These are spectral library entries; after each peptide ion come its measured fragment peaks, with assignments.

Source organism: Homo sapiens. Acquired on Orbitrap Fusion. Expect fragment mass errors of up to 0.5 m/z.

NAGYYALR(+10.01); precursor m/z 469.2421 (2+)
102.07;221
104.13;109
110.05;692
113.17;174
115.15;94
120.12;218
122.13;80
129.11;212
130.14;145
136.07;703 (imm Y)
137.11;424
138.05;84
140.10;91
141.06;313
147.11;99
155.08;285
156.06;78
157.08;196
158.07;733 (a2)
159.09;171
167.10;213 (y1-H2O)
169.09;180 (b2-NH3)
173.10;134
175.08;256
178.15;123
183.17;135
184.10;84
185.09;723 (y1)
186.05;473
187.07;136
193.11;91
195.11;78
201.15;99
209.04;105
211.14;78
213.12;132
215.14;109 (a3)
221.09;105
223.12;549
224.10;98
226.11;124 (b3-NH3)
230.11;91
231.13;97
234.11;107
235.12;115
241.05;98
243.09;116 (b3)
244.07;83
246.09;89
249.11;78
251.13;353
252.13;287
254.09;98
261.13;71
266.11;80
268.13;102
272.09;93
274.11;90
280.14;175 (y2-H2O)
283.25;78
288.21;116
298.14;152 (y2)
299.14;78
302.19;149
338.14;73
339.03;117
340.13;83
344.13;110
348.14;229
351.22;106 (y3-H2O)
369.22;385 (y3)
370.17;125 (y3 13C)
381.40;86
384.15;139
417.19;107
419.23;164
427.29;71
452.41;86
455.17;91
465.12;82
514.26;79 (y4-H2O)
531.48;78
532.29;475 (y4)
533.22;134 (y4 13C)
550.18;152
565.19;91
566.29;116
570.21;70
679.30;85
687.31;559
688.32;187
695.35;203 (y5)
696.39;101 (y5 13C)
751.54;137
752.33;1000 (y6)
753.30;389
823.36;217 (y7)
824.36;121 (y7 13C)
833.37;330
834.36;150
Estimated confidence: high

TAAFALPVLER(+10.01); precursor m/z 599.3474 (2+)
120.07;229 (imm F)
127.11;30
137.15;23
143.14;35
145.10;427 (a2)
146.06;39
155.02;30 (b2-H2O)
167.07;24 (y1-H2O)
169.09;37
173.06;560 (b2)
174.03;46
175.02;37
183.08;45
185.12;213 (y1)
187.07;26
189.00;32
191.13;128
197.07;69
199.06;85
201.09;36
214.06;35
215.11;29
217.08;25
219.08;205
220.11;30
226.09;70 (b3-H2O)
229.12;31
231.03;48
243.17;33
244.08;396 (b3)
245.06;86
248.04;40
260.13;25
270.07;24
287.13;26
288.17;23
290.09;194
291.05;39
296.17;26 (y2-H2O)
297.16;29 (y2-NH3)
302.10;52
310.22;52
312.18;89 (y5(2+))
313.08;23
314.22;35 (y2)
315.10;69
316.13;23
345.19;34
346.21;31
357.16;22
361.12;34
363.16;61 (a4)
368.96;29
373.16;81 (b4-H2O)
375.21;22
384.21;30
391.21;59 (b4)
399.27;28
403.18;25
409.15;46
410.25;26
415.15;23
416.15;31
417.14;24
427.23;33 (y3)
428.25;27
434.23;29
439.24;35
444.19;73 (b5-H2O)
457.19;22
459.15;22
462.18;49 (b5)
526.35;30 (y4)
557.29;28 (b6-H2O)
568.43;29
605.32;113 (y5-H2O)
606.27;26
622.56;92
623.37;1000 (y5)
624.34;266 (y5 13C)
671.38;28
676.40;35
683.29;28
715.29;29
718.48;35 (y6-H2O)
736.48;411 (y6)
737.50;132 (y6 13C)
742.40;46
789.51;26 (y7-H2O)
806.52;50
807.46;607 (y7)
808.43;262 (y7 13C)
855.47;56
856.48;29
953.57;29
954.54;363 (y8)
955.52;209 (y8 13C)
1024.52;24
1025.53;322 (y9)
1026.53;229 (y9 13C)
Estimated confidence: high

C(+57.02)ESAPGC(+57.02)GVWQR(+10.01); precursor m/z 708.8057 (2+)
129.09;45
131.11;27
133.04;182 (a1)
136.02;112
137.08;126
143.05;63
147.06;30
155.02;79
167.12;26 (y1-H2O)
169.04;32
171.04;46
173.10;32
175.12;36
181.09;38
185.10;109 (y1)
199.03;144
200.11;36
201.05;33
217.01;32
226.12;41
227.07;45
228.13;28
242.13;41
243.07;41
244.10;70
245.09;51
246.05;26
251.13;33
252.17;194
253.13;70
254.09;30
262.05;167 (a2)
262.95;36
268.05;32
272.07;36 (b2-H2O)
273.06;34
284.14;27
286.14;28
290.10;226 (b2)
291.06;39
295.08;27
296.07;30 (y2-NH3)
313.14;54 (y2)
315.12;48
332.05;26
341.18;43
342.13;64
343.21;74
344.16;76
359.02;237 (b3-H2O)
360.04;66 (b3-H2O 13C)
371.17;33
372.12;26
374.30;28
377.08;200 (b3)
378.10;42 (b3 13C)
412.08;42
413.10;29
420.15;27 (a4)
430.14;93 (b4-H2O)
431.08;32 (b4-H2O 13C)
443.24;36
455.13;28
457.20;29
471.14;39
481.14;47
485.32;128 (y8(2+))
499.28;93 (y3)
500.25;29 (y3 13C)
573.98;31
613.30;34
655.31;75 (y5)
656.37;27 (y5 13C)
690.31;31
691.32;30
699.66;35
705.27;29
706.37;26
761.33;27
771.39;27
786.10;28
815.30;59 (y6)
872.35;115 (y7)
873.38;42 (y7 13C)
874.41;38
905.35;31
906.39;48
907.47;26
951.35;86
952.33;43
968.45;86
969.41;1000 (y8)
970.40;436 (y8 13C)
971.44;30
1040.41;106 (y9)
1041.48;86 (y9 13C)
1127.44;291 (y10)
1128.47;134 (y10 13C)
1175.49;26
1271.45;28
Estimated confidence: high

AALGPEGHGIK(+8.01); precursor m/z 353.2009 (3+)
104.15;110
110.08;601 (imm H)
111.13;62
115.11;1000 (a2)
116.05;112
120.13;242
127.11;634
128.10;58
129.13;165
130.11;68
136.14;143
137.10;852 (y1-H2O)
143.08;586 (b2)
144.08;66
154.19;59
155.07;840 (y1)
156.09;82
157.11;358
158.09;152
166.08;62
167.07;135
171.10;116
175.04;164
178.11;56
185.11;166
187.05;98
195.07;329
197.08;64
199.13;175
203.13;139
211.17;112
223.15;56
227.09;119
234.11;94
235.05;72
242.28;55
251.17;133
252.12;335
253.10;85
263.10;65
268.18;76 (y2)
278.13;78
280.15;66
282.21;89
283.25;58
284.11;112
290.17;75
292.19;59
301.15;182
302.13;128
306.16;148
308.19;105 (y3-NH3)
312.13;233
315.75;106
324.17;124
325.18;353 (y3)
326.16;69
337.16;99
338.19;57
341.21;56
348.15;62
355.33;75
363.10;183
364.16;201
365.17;147
373.26;282 (y7(2+))
381.14;197
382.16;63
393.18;94
401.80;60 (y8(2+))
409.14;58
421.14;77
448.21;119
450.20;111
460.11;88
462.29;181 (y4)
466.22;133
476.22;73
478.18;301
479.19;70
484.24;299
485.21;73
494.19;169
495.19;53
517.19;62
518.21;53
519.30;386 (y5)
520.24;90 (y5 13C)
535.23;112
563.24;57
591.33;83
612.34;60
620.27;104
630.30;269
631.26;101
648.30;500 (y6)
649.30;148 (y6 13C)
745.38;85 (y7)
802.39;193 (y8)
803.36;65 (y8 13C)
Estimated confidence: high

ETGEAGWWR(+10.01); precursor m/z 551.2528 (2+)
110.06;891
120.08;157
129.11;240
130.07;261
136.07;411
137.12;152
140.08;317
141.12;84
147.06;256
155.10;102
158.04;153
159.04;410 (imm W)
167.08;121 (y1-H2O)
170.03;111
173.04;71
175.08;79
183.07;92
185.16;568 (y1)
186.11;88
187.08;730
188.02;69
195.06;261
197.11;80
200.16;76
201.08;101
203.12;174 (a2)
212.07;81
213.09;188 (b2-H2O)
215.10;75
224.10;75
225.07;301
227.08;71
231.02;76 (b2)
237.10;228
238.09;88
244.10;202
245.09;78
249.17;72
251.20;71
252.14;120
258.07;172
270.12;156 (b3-H2O)
288.10;79 (b3)
290.18;116
292.14;73
305.19;184
310.18;307
315.14;88
316.19;70
336.19;89
338.09;93
343.12;106 (y5(2+))
352.30;101
353.16;232 (y2-H2O)
366.15;80
371.18;466 (y2)
382.24;81
399.19;309
408.76;138
423.10;122
451.14;106
452.19;91
473.17;69
512.30;143
524.26;108
542.79;235
557.25;189 (y3)
579.28;139
592.29;107
609.31;759
610.28;292
613.30;75
614.29;954 (y4)
615.28;255 (y4 13C)
632.13;138
652.34;73
656.29;75
662.39;264
680.33;134
684.39;70
685.31;1000 (y5)
686.34;340 (y5 13C)
708.37;143
731.30;219 (b7)
732.29;92 (b7 13C)
765.43;126
775.36;115
796.33;73 (y6-H2O)
807.50;74
814.31;141 (y6)
828.38;71
844.40;238
845.33;163
871.34;647 (y7)
872.30;304 (y7 13C)
878.53;92
943.48;159
944.46;69
965.52;313
972.41;71 (y8)
Estimated confidence: high

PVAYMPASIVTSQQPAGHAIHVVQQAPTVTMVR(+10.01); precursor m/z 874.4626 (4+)
169.12;528 (a2)
170.04;75
185.10;93 (y1)
197.04;293 (b2)
201.18;69
235.06;89
238.05;98
256.08;159
267.09;68 (y2-NH3)
268.14;465 (b3)
269.16;99
299.12;75
351.27;129
369.25;147
400.27;98
403.21;173 (a4)
404.19;73
407.18;80 (y7(2+))
431.21;344 (b4)
432.16;92 (b4 13C)
434.20;93
456.56;76
468.24;105
486.26;104
516.32;93 (y4)
534.22;124 (a5)
547.29;75
556.69;81
561.50;74
562.25;221 (b5)
563.26;84 (b5 13C)
569.43;80
615.24;68 (y5)
684.34;75
685.39;82
712.36;124 (b7-H2O)
716.29;99 (y6)
730.27;78 (b7)
782.24;69
783.46;113
784.44;103
798.56;71
799.47;100
800.37;73
813.44;609 (y7)
814.42;234 (y7 13C)
817.31;104 (b8)
848.04;85
868.58;81
882.47;73
884.46;274 (y8)
885.45;134 (y8 13C)
897.65;150
899.44;91 (y16(2+))
912.35;137 (b9-H2O)
913.53;73 (b9-H2O 13C)
927.91;143
930.40;92 (b9)
940.49;155
963.24;118 (y18(2+))
973.23;79
978.82;179 (y28(3+))
1003.21;151
1010.65;71 (b20(2+))
1011.75;1000 (y19(2+))
1012.61;761
1013.52;189
1014.53;72
1025.68;68
1066.76;187
1067.66;244
1069.53;96
1079.60;80
1130.81;99
1131.72;115
1139.77;92 (y21(2+))
1140.58;263 (y10)
1141.55;160 (y10 13C)
1142.48;77
1183.16;226 (y22(2+))
1184.21;153
1224.87;81
1233.83;499 (y23(2+))
1234.75;312
1239.63;306 (y11)
1240.63;222 (y11 13C)
1241.58;97
1274.90;113
1283.38;225 (y24(2+))
1284.26;276
1338.66;162 (y12)
1339.77;157
1383.64;73
1423.60;83
1467.46;69 (y28(2+))
1468.33;114
1475.72;191 (y13)
1476.74;205 (y13 13C)
1477.75;82
1589.83;79
Estimated confidence: high